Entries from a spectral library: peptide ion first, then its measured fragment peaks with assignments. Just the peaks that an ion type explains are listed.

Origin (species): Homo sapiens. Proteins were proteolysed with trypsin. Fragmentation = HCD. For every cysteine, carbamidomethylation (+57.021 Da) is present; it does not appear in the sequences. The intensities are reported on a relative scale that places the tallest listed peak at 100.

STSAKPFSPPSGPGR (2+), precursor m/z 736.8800
112.0874  3.40 = imm(R-NH3); 120.0808  6.28 = imm(F);
127.0871  2.96 = internal-GP-CO; 131.0813  2.52 = internal-SA-CO;
155.0818  4.05 = internal-GP; 157.1088  2.49 = y1-H2O;
158.0928  3.53 = y1-NH3; 159.0766  3.29 = internal-SA;
161.0924  2.77 = a2; 171.0765  8.19 = b2-H2O;
175.1191  14.54 = y1; 185.0922  2.76 = internal-SP;
189.0875  9.54 = b2; 200.1395  15.09 = internal-AK;
212.1034  4.09 = internal-GPG; 226.1547  3.69 = internal-KP;
258.1087  23.83 = b3-H2O; 276.1186  5.26 = b3;
287.1711  3.40 = internal-SAK; 329.1458  17.77 = b4-H2O;
332.1608  3.18 = internal-PFS; 650.3259  6.76 = y7-NH3;
667.3531  19.64 = y7; 754.3835  8.74 = y8;
901.4489  6.53 = y9; 980.4858  3.24 = y10-H2O;
998.5058  100.00 = y10; 1126.5942  3.54 = y11
Reliability: 99%